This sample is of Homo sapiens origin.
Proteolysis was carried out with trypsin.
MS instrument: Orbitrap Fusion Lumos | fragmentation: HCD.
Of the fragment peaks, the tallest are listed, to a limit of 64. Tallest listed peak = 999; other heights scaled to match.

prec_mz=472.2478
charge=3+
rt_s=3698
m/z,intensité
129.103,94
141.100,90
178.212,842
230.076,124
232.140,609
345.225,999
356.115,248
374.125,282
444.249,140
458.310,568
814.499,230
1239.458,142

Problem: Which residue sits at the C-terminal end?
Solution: Residue: arginine (R).

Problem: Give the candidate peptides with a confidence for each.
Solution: NDEELNK(gg)LLGR
Probability: 0.99

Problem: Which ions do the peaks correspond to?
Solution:
230.076  b2
232.140  y2
345.225  y3
458.310  y4
814.499  y6

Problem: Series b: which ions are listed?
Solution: b2.

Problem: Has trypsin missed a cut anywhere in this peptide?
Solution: Missed cleavages: none.

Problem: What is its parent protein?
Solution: Histone H2A type 1-B/E (H2AC4, P04908), residues 90 to 100 (other genes whose proteins hold it: 2).